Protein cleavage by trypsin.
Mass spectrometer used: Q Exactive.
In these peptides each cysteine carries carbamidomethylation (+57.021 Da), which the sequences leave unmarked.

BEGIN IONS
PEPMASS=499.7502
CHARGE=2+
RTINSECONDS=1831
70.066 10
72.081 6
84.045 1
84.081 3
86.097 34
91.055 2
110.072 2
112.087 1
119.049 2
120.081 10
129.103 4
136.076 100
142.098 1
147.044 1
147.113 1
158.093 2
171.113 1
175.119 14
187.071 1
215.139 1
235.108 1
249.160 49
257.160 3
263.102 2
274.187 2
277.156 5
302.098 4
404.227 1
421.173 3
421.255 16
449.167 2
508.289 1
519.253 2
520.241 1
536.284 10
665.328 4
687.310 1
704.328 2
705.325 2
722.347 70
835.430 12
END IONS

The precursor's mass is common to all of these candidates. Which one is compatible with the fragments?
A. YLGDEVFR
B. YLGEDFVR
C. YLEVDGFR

YLGEDFVR, listed as B.

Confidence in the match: secure, 99%
Interpreted peaks:
- y1, 175.12
- y2, 274.19
- y3, 421.26
- y4, 536.28
- y5, 665.33
- y6, 722.35
- y7, 835.43
- b2, 277.16
- y1-NH3, 158.09
- y2-NH3, 257.16
- y3-NH3, 404.23
- y4-NH3, 519.25
- y6-NH3, 705.33
- a2, 249.16
- internal LG, 171.11
- internal GE, 187.07
- internal DF-CO, 235.11
- internal DF, 263.10
- internal GED, 302.10
- internal GEDF, 449.17
- imm V, 72.08
- imm E-H2O, 84.05
- imm L/I, 86.10
- imm R-NH3, 112.09
- imm F, 120.08
- imm Y, 136.08